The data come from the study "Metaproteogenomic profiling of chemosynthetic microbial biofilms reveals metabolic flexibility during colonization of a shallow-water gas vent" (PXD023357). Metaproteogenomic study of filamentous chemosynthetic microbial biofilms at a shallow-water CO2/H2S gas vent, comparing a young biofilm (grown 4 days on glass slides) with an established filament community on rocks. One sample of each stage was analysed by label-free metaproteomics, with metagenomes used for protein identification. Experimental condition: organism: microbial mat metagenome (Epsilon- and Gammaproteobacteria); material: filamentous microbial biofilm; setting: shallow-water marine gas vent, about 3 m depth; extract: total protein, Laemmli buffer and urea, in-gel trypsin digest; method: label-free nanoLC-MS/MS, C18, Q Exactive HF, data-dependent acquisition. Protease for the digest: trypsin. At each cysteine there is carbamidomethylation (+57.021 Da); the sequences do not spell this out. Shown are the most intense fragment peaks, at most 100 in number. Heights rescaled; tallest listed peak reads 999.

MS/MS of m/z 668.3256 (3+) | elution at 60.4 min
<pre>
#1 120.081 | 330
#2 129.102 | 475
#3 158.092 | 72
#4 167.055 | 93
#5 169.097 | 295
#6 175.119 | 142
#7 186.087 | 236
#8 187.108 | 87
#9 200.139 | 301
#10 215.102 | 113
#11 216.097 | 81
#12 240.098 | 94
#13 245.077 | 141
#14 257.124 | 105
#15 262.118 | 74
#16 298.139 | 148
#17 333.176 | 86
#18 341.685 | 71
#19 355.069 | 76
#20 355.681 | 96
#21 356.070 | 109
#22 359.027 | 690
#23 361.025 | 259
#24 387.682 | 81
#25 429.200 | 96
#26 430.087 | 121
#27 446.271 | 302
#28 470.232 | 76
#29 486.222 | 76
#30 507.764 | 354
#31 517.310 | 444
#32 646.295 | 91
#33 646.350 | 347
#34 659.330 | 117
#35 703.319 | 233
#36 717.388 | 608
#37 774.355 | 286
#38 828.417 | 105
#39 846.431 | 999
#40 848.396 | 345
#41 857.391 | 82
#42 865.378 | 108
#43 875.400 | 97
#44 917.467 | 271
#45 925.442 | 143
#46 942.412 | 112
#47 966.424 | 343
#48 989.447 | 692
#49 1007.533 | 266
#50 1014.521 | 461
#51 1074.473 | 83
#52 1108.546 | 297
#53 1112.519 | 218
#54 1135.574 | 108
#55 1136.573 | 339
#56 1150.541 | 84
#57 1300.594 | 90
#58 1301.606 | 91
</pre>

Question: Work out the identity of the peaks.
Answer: 846.431: y8, 989.447: b9, 717.388: y7, 1014.521: y10, 517.310: y5, 507.764: y10++, 646.350: y6, 446.271: y4, 169.097: int. PA, 774.355: b7, 917.467: y9, 703.319: b6, 298.139: int. PAE, 925.442: b9-CH4SO, 175.119: y1, 828.417: y8-H2O, 875.400: b8, 429.200: b8-H2O++, 646.295: b5, 857.391: b8-H2O, 216.097: int. TN, 387.682: b7++, 486.222: b9-H2O++, 158.092: y1-NH3

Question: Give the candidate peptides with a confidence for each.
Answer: NRDLM[Oxidation]GATNPAEAEAGTIR
Posterior probability: 0.99
Next best: none in contention

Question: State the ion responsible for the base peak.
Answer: The peak at m/z 846.431 is the ion y8, which here means the last 8 residues (EAEAGTIR), charge 1+.